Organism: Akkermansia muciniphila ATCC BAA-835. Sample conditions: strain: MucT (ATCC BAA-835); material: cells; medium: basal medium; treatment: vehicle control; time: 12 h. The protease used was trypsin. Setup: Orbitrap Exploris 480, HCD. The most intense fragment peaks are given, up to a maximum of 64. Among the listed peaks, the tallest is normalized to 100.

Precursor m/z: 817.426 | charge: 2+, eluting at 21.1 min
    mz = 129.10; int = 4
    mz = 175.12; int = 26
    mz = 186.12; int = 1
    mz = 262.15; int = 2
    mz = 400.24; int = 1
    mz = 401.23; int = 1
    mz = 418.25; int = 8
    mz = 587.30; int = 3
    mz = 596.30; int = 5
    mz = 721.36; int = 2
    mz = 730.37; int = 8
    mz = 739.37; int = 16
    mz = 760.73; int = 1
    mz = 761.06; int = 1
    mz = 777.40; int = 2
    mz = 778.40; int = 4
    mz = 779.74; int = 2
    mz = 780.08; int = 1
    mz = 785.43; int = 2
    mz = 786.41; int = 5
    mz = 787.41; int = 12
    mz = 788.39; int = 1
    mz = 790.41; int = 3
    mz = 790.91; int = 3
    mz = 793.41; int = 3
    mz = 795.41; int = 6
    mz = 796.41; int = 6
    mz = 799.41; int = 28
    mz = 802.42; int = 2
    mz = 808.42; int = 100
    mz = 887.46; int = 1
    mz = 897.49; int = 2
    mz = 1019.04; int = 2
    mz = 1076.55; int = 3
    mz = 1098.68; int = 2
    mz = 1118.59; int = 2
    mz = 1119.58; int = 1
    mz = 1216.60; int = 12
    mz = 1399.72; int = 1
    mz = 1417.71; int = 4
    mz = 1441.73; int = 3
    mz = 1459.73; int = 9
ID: LSLEWRGTTGDSRR
Est. probability: 0.90
Close rivals: none
Modifications: none; Calculated mass: 1632.8332 Da; Cleavages seen: 4 of 13; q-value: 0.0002; Protein's organism: Akkermansia muciniphila; Neutral mass: 1632.837 Da; Order taken from the database: L1-E4, W5-R6, G7-D11, S12-R13
Fragment ions:
  175.12 y1
  400.24 y3-H2O
  401.23 y3-NH3
  418.25 y3
  587.30 y10-H2O²⁺
  596.30 y10²⁺
  721.36 b13-H2O²⁺
  730.37 b13²⁺
  785.43 b6
  808.42 precursor-H2O²⁺
  1216.60 b11
  1441.73 b13-H2O
  1459.73 b13